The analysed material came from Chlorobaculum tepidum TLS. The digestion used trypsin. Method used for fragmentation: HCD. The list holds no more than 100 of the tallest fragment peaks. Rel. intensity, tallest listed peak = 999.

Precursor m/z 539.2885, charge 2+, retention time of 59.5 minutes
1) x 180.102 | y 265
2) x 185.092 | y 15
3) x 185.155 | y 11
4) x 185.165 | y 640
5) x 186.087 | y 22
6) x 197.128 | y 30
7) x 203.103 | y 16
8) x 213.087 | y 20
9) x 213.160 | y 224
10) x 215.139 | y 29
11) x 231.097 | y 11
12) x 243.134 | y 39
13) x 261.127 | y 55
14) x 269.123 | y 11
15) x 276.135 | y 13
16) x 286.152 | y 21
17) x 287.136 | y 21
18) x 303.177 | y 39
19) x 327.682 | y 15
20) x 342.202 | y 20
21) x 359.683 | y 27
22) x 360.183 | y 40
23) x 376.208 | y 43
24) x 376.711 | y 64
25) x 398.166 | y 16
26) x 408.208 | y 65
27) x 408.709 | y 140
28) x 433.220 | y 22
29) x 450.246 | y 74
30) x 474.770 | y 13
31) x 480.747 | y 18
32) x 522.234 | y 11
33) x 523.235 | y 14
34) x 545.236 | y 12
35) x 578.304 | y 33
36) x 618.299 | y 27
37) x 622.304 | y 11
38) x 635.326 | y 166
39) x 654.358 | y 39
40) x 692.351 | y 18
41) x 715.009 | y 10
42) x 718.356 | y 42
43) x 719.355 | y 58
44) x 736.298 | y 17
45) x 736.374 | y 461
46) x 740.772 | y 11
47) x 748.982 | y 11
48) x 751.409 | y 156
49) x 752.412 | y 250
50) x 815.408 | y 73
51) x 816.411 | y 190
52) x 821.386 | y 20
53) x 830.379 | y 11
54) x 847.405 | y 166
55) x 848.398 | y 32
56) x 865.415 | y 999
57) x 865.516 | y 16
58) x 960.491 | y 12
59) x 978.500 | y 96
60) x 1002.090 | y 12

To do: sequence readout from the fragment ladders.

The neutral mass is 1076.562 Da for the 2+ precursor at m/z 539.2885.

y series, C-terminal end first, starting from the mass of water plus a proton (19.018):
y2 303.177: +284.159 = possibly Q + R
y3 450.246: +147.069 = F
y4 578.304: +128.058 = Q
y5 635.326: +57.022 = G
y6 736.374: +101.048 = T
y7 865.415: +129.041 = E
y8 978.500: +113.085 = L/I
Whole peptide (MH+) minus the last y ion: 99.07 = V

b series from the N-terminal end, starting value H+ (1.007):
b2 213.160: +212.153 = possibly L/I + V
b3 342.202: +129.042 = E

Sequence with mass gaps: VLETGQF{284.159}. Read L as L or I.

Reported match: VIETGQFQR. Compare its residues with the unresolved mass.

284.159 Da is QR, whose residues add up to 284.160.
Total: 1076.561 Da calculated, 1076.562 Da from the precursor.

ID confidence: firm
Marked peaks: 303.177 [y2], 450.246 [y3], 578.304 [y4], 635.326 [y5], 736.374 [y6], 865.415 [y7], 978.500 [y8], 213.160 [b2], 342.202 [b3], 286.152 [y2-17], 618.299 [y5-17], 718.356 [y6-18], 359.683 [y6-18^2], 847.405 [y7-18], 848.398 [y7-17], 960.491 [y8-18], 480.747 [y8-18^2], 185.165 [a2], 186.087 [GQ internal], 203.103 [ET-28 internal], 213.087 [ET-18 internal], 215.139 [IE-28 internal], 231.097 [ET internal], 243.134 [IE internal], 269.123 [TGQ-18 internal], 276.135 [QF internal], 287.136 [TGQ internal]